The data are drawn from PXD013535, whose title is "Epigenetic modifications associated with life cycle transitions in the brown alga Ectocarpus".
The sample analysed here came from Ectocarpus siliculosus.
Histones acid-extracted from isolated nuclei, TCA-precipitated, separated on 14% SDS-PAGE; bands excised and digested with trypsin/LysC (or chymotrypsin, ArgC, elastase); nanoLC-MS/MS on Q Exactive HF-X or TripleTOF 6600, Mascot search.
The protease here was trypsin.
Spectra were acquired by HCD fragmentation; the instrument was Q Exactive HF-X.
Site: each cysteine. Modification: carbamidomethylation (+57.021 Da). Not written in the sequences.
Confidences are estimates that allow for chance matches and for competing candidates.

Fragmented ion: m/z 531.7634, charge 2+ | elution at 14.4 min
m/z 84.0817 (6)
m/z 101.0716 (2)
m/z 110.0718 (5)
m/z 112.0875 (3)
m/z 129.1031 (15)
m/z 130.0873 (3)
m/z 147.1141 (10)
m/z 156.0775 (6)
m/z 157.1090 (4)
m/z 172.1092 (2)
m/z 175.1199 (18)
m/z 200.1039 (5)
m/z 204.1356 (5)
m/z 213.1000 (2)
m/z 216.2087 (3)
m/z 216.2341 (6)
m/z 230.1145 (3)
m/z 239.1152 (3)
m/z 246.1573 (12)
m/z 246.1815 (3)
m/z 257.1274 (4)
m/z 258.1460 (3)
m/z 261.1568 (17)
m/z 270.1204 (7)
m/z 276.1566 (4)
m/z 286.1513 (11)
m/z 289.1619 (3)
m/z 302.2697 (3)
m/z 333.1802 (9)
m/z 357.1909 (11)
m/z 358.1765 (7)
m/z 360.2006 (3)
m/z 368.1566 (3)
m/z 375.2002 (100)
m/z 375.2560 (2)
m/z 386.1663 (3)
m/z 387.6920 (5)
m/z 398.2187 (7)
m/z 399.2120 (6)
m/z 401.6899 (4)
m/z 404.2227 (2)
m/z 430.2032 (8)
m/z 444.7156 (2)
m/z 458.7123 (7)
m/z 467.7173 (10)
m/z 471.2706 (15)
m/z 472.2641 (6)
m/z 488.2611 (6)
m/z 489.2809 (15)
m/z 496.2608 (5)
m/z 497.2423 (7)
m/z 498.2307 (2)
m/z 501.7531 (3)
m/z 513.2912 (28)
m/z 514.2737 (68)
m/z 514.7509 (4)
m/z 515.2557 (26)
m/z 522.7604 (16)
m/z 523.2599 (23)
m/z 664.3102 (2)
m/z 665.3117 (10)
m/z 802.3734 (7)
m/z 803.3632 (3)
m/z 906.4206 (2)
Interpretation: GGAGRHEHGGK
Probability correct: 99%
Close rivals: none found
Monoisotopic mass: 1061.5115 Da
Precursor error: +0.7 ppm
Share of listed intensity explained: 26%
Cleavages seen: 5 of 10
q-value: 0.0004
Taxon: Ectocarpus siliculosus
Matched peaks:
m/z 84.0817 (6) imm. K-NH3
m/z 101.0716 (2) n/a
m/z 110.0718 (5) imm. H
m/z 112.0875 (3) imm. R-NH3
m/z 129.1031 (15) y1-H2O
m/z 130.0873 (3) y1-NH3
m/z 147.1141 (10) y1
m/z 156.0775 (6) n/a
m/z 157.1090 (4) n/a
m/z 172.1092 (2) n/a
m/z 175.1199 (18) n/a
m/z 200.1039 (5) n/a
m/z 204.1356 (5) y2
m/z 213.1000 (2) n/a
m/z 216.2087 (3) n/a
m/z 216.2341 (6) n/a
m/z 230.1145 (3) n/a
m/z 239.1152 (3) n/a
m/z 246.1573 (12) n/a
m/z 246.1815 (3) n/a
m/z 257.1274 (4) n/a
m/z 258.1460 (3) n/a
m/z 261.1568 (17) y3
m/z 270.1204 (7) n/a
m/z 276.1566 (4) n/a
m/z 286.1513 (11) n/a
m/z 289.1619 (3) n/a
m/z 302.2697 (3) n/a
m/z 333.1802 (9) n/a
m/z 357.1909 (11) n/a
m/z 358.1765 (7) n/a
m/z 360.2006 (3) n/a
m/z 368.1566 (3) n/a
m/z 375.2002 (100) n/a
m/z 375.2560 (2) n/a
m/z 386.1663 (3) n/a
m/z 387.6920 (5) n/a
m/z 398.2187 (7) y4
m/z 399.2120 (6) b5
m/z 401.6899 (4) b8++
m/z 404.2227 (2) n/a
m/z 430.2032 (8) b9++
m/z 444.7156 (2) n/a
m/z 458.7123 (7) b10++
m/z 467.7173 (10) n/a
m/z 471.2706 (15) n/a
m/z 472.2641 (6) n/a
m/z 488.2611 (6) n/a
m/z 489.2809 (15) n/a
m/z 496.2608 (5) n/a
m/z 497.2423 (7) n/a
m/z 498.2307 (2) n/a
m/z 501.7531 (3) n/a
m/z 513.2912 (28) n/a
m/z 514.2737 (68) n/a
m/z 514.7509 (4) n/a
m/z 515.2557 (26) n/a
m/z 522.7604 (16) precursor-H2O++
m/z 523.2599 (23) precursor-NH3++
m/z 664.3102 (2) y6
m/z 665.3117 (10) b7
m/z 802.3734 (7) b8
m/z 803.3632 (3) n/a
m/z 906.4206 (2) n/a